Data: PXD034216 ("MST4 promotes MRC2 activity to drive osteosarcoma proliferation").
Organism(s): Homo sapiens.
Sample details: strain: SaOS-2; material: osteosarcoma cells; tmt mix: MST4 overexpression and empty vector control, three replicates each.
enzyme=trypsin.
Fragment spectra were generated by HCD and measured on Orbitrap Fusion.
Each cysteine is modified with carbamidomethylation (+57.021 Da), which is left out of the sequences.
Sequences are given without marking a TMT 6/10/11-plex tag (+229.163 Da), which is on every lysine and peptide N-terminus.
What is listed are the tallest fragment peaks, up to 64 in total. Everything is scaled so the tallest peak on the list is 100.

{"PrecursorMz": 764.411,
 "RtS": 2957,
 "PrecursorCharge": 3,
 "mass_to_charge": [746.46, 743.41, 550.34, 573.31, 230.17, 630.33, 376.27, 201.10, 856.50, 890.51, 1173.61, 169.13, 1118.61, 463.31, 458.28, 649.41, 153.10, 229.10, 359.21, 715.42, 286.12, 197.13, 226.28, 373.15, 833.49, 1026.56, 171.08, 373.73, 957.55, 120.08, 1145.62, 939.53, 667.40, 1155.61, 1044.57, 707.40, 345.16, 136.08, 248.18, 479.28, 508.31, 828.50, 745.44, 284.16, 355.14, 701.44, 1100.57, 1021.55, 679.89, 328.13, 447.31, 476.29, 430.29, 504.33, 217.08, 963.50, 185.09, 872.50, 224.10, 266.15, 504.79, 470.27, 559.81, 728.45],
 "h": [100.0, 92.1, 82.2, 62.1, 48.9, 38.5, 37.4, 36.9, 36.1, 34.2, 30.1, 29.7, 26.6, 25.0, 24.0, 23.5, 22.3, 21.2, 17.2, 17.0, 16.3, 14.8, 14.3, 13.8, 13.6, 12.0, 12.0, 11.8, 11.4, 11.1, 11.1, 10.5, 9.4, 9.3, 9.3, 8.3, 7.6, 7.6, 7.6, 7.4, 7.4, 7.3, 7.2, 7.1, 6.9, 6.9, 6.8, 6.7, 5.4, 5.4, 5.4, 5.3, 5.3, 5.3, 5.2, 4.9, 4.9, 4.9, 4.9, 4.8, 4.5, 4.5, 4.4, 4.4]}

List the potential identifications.
EVDGLLTSEPMGSPVSSK (0.99)

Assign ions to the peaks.
PV-CO internal	169.13
SP internal	185.09
PV internal	197.13
PM-CO internal	201.10
SE internal	217.08
PM internal	229.10
intact tag	230.17
SPV-H2O internal	266.15
SPV internal	284.16
PMG internal	286.12
b1	359.21
PMGS internal	373.15
y5²⁺	373.73
y1	376.27
a2	430.29
b2	458.28
y2	463.31
y3	550.34
y9²⁺	559.81
b3	573.31
b4	630.33
y4	649.41
a5	715.42
y5-H2O	728.45
b5	743.41
y5	746.46
a6	828.50
y6	833.49
b6	856.50
y7-H2O	872.50
y7	890.51
b7-H2O	939.53
b7	957.55
y8	1021.55
b8-H2O	1026.56
b8	1044.57
y9	1118.61
a9	1145.62
b9-H2O	1155.61
b9	1173.61

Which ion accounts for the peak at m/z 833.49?
m/z 833.49 is identified as y6, representing the last 6 residues (SPVSSK), charge 1+.

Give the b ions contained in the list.
b1, b2, b3, b4, b5, b6, b7, b8 and b9.

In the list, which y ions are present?
y1, y2, y3, y4, y5, y6, y7, y8 and y9.

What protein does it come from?
Ataxin-2-like protein (ATXN2L, Q8WWM7), residues 582 to 599.